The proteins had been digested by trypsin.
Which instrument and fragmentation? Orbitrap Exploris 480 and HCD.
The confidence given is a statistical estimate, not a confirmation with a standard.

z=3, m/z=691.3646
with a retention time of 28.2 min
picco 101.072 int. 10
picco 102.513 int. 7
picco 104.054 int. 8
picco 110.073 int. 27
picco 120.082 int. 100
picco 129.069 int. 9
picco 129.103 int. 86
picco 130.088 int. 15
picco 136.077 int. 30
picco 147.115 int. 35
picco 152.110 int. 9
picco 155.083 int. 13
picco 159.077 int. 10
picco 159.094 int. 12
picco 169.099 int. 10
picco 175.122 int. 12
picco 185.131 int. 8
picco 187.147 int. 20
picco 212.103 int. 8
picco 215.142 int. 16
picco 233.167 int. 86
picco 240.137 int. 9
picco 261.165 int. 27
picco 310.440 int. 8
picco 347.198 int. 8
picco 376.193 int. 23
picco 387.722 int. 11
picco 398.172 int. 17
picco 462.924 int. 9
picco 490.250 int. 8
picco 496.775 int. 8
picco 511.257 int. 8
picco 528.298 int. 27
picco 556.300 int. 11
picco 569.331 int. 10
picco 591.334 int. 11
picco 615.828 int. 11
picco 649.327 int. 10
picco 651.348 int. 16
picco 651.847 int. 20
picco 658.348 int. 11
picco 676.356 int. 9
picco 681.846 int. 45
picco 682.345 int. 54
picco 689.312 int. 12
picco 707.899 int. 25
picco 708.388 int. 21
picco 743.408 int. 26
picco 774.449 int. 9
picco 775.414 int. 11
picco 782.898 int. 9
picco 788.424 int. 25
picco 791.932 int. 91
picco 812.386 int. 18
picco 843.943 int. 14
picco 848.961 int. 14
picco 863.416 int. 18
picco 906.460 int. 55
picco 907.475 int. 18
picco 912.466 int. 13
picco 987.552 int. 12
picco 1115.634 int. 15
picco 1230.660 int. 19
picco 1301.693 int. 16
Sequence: FLDNPALADGAAKAAEAEAVK
Match confidence: 0.90
Other contenders: none
Mods: none; Molecular formula: C91H146N24O31; Protein: Hydrogenase (C3Y92_00580, A0A4P6HFE0); Observed mass: 2071.072 Da
Peak identities:
picco 101.072 int. 10 "internal GA-CO"
picco 102.513 int. 7 "?"
picco 104.054 int. 8 "?"
picco 110.073 int. 27 "?"
picco 120.082 int. 100 "immonium F"
picco 129.069 int. 9 "internal GA"
picco 129.103 int. 86 "y1-H2O"
picco 130.088 int. 15 "y1-NH3"
picco 136.077 int. 30 "?"
picco 147.115 int. 35 "y1"
picco 152.110 int. 9 "?"
picco 155.083 int. 13 "?"
picco 159.077 int. 10 "?"
picco 159.094 int. 12 "?"
picco 169.099 int. 10 "internal PA"
picco 175.122 int. 12 "?"
picco 185.131 int. 8 "internal AL"
picco 187.147 int. 20 "?"
picco 212.103 int. 8 "?"
picco 215.142 int. 16 "?"
picco 233.167 int. 86 "a2"
picco 240.137 int. 9 "?"
picco 261.165 int. 27 "b2"
picco 310.440 int. 8 "?"
picco 347.198 int. 8 "?"
picco 376.193 int. 23 "b3"
picco 387.722 int. 11 "?"
picco 398.172 int. 17 "internal DNPA"
picco 462.924 int. 9 "?"
picco 490.250 int. 8 "?"
picco 496.775 int. 8 "?"
picco 511.257 int. 8 "?"
picco 528.298 int. 27 "?"
picco 556.300 int. 11 "?"
picco 569.331 int. 10 "?"
picco 591.334 int. 11 "?"
picco 615.828 int. 11 "y13 2+"
picco 649.327 int. 10 "?"
picco 651.348 int. 16 "y14 2+"
picco 651.847 int. 20 "y14 2+ isotope"
picco 658.348 int. 11 "?"
picco 676.356 int. 9 "?"
picco 681.846 int. 45 "?"
picco 682.345 int. 54 "?"
picco 689.312 int. 12 "?"
picco 707.899 int. 25 "y15 2+"
picco 708.388 int. 21 "?"
picco 743.408 int. 26 "y16 2+"
picco 774.449 int. 9 "?"
picco 775.414 int. 11 "?"
picco 782.898 int. 9 "?"
picco 788.424 int. 25 "y8"
picco 791.932 int. 91 "y17 2+"
picco 812.386 int. 18 "?"
picco 843.943 int. 14 "?"
picco 848.961 int. 14 "y18 2+"
picco 863.416 int. 18 "?"
picco 906.460 int. 55 "y19 2+"
picco 907.475 int. 18 "?"
picco 912.466 int. 13 "?"
picco 987.552 int. 12 "y10"
picco 1115.634 int. 15 "y12"
picco 1230.660 int. 19 "y13"
picco 1301.693 int. 16 "y14"